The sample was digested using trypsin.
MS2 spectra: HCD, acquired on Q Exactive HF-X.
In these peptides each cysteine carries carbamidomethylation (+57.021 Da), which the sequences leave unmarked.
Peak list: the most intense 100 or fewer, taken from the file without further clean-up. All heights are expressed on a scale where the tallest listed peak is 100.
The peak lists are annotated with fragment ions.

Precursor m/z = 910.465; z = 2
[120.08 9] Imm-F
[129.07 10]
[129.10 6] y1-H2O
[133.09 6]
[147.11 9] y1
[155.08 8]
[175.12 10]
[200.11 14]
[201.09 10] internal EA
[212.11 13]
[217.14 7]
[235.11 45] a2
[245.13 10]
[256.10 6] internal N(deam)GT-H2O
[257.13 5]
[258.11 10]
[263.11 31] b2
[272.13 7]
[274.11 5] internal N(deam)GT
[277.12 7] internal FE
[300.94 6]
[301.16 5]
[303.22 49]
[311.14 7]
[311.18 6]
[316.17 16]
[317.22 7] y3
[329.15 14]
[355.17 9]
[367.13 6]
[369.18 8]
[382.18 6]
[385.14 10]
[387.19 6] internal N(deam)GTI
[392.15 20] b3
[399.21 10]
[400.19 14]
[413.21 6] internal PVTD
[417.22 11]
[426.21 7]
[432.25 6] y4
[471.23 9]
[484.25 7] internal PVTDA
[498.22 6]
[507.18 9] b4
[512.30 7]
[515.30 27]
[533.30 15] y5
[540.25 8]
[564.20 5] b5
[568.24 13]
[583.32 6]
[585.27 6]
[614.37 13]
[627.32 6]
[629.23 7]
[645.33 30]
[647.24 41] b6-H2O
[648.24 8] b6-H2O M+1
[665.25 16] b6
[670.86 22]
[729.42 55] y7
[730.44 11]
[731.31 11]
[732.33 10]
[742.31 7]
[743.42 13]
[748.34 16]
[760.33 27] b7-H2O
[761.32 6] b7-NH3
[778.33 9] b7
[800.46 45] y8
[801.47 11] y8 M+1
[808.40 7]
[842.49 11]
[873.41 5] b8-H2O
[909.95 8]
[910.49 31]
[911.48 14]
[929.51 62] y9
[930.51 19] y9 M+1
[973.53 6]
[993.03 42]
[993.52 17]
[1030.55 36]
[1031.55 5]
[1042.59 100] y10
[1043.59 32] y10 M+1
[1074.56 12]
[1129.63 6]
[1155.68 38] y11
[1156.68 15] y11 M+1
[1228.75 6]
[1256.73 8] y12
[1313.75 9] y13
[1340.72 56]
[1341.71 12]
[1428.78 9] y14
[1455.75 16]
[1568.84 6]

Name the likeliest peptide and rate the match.
DFEN(deam)GTIIEAPVTDAVK, very strong, 99%

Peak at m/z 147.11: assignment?
m/z 147.11 represents y1, namely the last residue (K), charge 1+.

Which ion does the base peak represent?
m/z 1042.59 corresponds to y10, i.e. the last 10 residues (IEAPVTDAVK), charge 1+.